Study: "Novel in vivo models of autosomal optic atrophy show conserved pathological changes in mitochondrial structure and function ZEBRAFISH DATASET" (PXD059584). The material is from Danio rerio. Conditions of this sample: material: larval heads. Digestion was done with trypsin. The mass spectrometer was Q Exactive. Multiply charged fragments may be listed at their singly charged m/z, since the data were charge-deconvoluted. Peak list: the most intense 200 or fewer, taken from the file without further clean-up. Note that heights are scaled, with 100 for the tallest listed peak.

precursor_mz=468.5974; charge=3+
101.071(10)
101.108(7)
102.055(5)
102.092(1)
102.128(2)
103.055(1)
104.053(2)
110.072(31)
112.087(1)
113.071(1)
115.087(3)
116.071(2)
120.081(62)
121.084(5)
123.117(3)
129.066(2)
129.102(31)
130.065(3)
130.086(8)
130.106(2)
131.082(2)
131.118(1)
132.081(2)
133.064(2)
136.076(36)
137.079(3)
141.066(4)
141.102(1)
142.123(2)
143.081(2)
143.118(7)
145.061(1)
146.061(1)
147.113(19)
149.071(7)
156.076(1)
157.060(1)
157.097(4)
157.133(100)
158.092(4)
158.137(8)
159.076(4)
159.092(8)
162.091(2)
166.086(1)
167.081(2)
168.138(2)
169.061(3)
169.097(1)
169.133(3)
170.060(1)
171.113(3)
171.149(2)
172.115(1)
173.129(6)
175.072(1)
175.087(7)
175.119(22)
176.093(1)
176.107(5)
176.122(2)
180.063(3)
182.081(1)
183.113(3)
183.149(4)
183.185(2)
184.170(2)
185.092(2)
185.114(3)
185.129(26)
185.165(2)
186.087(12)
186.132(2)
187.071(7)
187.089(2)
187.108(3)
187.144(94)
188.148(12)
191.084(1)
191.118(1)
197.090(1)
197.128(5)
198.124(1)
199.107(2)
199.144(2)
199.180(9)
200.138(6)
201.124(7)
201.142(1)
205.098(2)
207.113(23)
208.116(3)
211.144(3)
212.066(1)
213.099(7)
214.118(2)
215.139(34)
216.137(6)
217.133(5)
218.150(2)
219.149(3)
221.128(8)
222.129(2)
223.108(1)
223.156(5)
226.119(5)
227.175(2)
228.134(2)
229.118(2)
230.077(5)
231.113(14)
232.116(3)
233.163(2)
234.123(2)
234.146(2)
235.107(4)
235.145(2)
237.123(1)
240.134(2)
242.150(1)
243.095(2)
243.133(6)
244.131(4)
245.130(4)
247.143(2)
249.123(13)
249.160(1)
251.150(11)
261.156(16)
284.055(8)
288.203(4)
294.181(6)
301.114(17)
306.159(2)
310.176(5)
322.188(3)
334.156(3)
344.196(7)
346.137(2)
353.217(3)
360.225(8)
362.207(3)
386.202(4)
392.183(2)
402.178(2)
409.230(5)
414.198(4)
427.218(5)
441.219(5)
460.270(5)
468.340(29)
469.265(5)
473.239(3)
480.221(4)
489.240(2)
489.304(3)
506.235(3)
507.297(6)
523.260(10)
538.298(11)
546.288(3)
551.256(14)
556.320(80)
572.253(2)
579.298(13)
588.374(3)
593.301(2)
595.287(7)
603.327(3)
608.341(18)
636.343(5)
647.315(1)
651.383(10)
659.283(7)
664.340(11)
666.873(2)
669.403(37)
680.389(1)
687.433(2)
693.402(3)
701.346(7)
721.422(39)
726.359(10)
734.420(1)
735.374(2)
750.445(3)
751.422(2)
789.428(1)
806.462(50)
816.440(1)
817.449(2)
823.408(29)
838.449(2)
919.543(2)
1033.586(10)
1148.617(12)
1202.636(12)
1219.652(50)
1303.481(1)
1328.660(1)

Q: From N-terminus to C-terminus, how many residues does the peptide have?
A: Peptide length = 13 residues.

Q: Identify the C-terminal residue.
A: The residue is arginine (R).

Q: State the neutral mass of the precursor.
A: The value is 1402.770 Da, the product of (m/z − 1.00728) and 3.

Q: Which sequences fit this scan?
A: {"ALADNLHLPQGVR": 0.99}

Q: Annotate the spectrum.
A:
101.071	Q immonium
110.072	H immonium
112.087	R-NH3 immonium
157.133	a2
158.092	y1-NH3
158.137	a2 isotope
175.119	y1
176.122	y1 isotope
185.129	b2
186.132	b2 isotope
301.114	int. ADN
414.198	int. LADN
480.221	int. DNLH
556.320	y5
666.873	y12²⁺
669.403	y6
735.374	b7
789.428	y7-NH3
806.462	y7
919.543	y8
1033.586	y9
1148.617	y10
1202.636	y11-NH3
1219.652	y11